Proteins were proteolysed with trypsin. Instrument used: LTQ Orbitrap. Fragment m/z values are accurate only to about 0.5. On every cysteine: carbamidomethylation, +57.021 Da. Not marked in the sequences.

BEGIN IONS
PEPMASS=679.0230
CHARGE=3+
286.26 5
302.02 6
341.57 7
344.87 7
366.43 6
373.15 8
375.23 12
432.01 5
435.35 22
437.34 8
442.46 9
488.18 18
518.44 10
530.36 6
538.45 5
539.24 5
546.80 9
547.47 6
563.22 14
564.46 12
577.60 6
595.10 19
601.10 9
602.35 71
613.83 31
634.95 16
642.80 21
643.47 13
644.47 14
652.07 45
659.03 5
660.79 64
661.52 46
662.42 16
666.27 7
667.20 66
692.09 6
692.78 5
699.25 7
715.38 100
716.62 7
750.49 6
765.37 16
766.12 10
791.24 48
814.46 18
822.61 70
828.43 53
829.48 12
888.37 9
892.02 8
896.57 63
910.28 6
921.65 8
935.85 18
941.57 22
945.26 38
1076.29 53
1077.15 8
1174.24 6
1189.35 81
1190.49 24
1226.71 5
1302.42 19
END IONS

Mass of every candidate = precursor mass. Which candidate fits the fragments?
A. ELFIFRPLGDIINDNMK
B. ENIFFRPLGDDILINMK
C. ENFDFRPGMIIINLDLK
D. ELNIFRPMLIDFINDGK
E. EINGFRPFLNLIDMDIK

Answer: C

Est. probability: 99%
Fragment annotation: 373.15 b3-H2O, 375.23 y3, 488.18 y4, 602.35 y5, 613.83 y11 2+, 660.79 b11 2+, 692.09 y12 2+, 715.38 y6, 765.37 y13 2+ or b13-H2O 2+, 791.24 b6-H2O, 814.46 y14-NH3 2+ or y14-H2O 2+, 828.43 y7, 829.48 y7 M+1, 888.37 b7-H2O or b15 2+, 896.57 y15 2+, 935.85 b16-H2O 2+, 941.57 y8, 945.26 b16 2+, 1226.71 y11